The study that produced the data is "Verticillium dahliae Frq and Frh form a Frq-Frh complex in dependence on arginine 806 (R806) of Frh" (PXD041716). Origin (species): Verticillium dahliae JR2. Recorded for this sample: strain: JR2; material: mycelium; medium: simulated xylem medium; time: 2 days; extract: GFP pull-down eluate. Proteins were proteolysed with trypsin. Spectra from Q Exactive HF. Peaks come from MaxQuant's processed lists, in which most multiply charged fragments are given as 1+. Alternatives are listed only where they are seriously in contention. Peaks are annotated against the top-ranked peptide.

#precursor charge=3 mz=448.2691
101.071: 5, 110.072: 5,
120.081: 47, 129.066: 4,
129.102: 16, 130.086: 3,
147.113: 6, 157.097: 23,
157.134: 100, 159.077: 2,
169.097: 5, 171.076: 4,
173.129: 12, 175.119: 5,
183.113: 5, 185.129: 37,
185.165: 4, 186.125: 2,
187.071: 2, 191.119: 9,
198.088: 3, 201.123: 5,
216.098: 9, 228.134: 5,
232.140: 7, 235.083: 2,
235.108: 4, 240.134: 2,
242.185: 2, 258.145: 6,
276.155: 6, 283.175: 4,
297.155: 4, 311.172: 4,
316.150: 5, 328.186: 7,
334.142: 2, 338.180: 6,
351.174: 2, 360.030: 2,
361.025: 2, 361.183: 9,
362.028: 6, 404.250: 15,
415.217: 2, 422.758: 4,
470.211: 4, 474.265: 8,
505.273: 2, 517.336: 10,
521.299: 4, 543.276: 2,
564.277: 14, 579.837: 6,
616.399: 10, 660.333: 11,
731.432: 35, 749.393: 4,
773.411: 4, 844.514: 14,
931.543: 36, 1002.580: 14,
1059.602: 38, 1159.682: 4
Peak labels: {"internal-GA-CO": 101.071, "internal-GA": 129.066, "y1-H2O": 129.102, "y1-NH3": 130.086, "y1": 147.113, "internal-VG": 157.097, "a2": 157.134, "internal-AS": 159.077, "internal-SL-CO": 173.129, "internal-SL-H2O": 183.113, "b2": 185.129, "internal-GAS-H2O": 198.088, "internal-SL": 201.123, "internal-GAS": 216.098, "internal-VGA": 228.134, "internal-IK": 242.185, "y2-H2O": 258.145, "y2": 276.155, "internal-SLD": 316.150, "internal-LDV": 328.186, "y3": 404.250, "internal-SLDV": 415.217, "y7^2+": 422.758, "y4": 517.336, "y10-H2O^2+": 521.299, "y11^2+": 579.837, "y5": 616.399, "y6": 731.432, "y7": 844.514, "y8": 931.543, "y9": 1002.580, "y10": 1059.602}
Likeliest peptide: AIVGASLDVIKEK (confident)
Modified residues: none | Matched intensity: 70% | Bonds covered: 11 of 12